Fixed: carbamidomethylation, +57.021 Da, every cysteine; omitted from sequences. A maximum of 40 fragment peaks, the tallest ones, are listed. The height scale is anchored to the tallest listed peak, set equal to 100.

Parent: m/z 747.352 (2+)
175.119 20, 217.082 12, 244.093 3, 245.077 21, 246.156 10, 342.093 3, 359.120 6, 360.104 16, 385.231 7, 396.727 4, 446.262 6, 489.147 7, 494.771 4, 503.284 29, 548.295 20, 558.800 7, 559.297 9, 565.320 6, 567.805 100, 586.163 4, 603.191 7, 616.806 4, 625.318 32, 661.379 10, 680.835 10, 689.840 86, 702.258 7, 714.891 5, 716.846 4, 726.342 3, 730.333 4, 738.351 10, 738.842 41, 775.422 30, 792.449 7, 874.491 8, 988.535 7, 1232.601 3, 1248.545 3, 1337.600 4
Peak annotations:
175.119  y1 +R
246.156  y2 +A
565.320  y4 +YR
792.449  y6 +NI
396.727  y6 2+
446.262  y7 2+ +V
503.284  y8 2+ +N
567.805  y9 2+ +E
625.318  y10 2+ +D
689.840  y11 2+ +E
245.077  b2 +DE
360.104  b3 +D
489.147  b4 +E
603.191  b5 +N
702.258  b6 +V
1248.545  b10
385.231  y3-NH3
548.295  y4-NH3
661.379  y5-NH3
775.422  y6-NH3
874.491  y7-NH3
988.535  y8-NH3
494.771  y8-NH3 2+
558.800  y9-H2O 2+
559.297  y9-NH3 2+
1232.601  y10-NH3
616.806  y10-NH3 2+
680.835  y11-H2O 2+
342.093  b3-H2O
586.163  b5-NH3
217.082  a2
738.351  precursor-H2O 2+
738.842  precursor-NH3 2+
244.093  int. EN
359.120  int. DEN
Suggested sequence: DEDENVNIYRAR
How sure: 0.99
Modifications: none | Chemical formula: C61H96N20O24 | Monoisotopic mass: 1492.6906 Da | Observed mass: 1492.689 Da

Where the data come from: Experimental condition: run type: standard. Acquired with HCD fragmentation. No biological sample was used; the peptides were synthesised.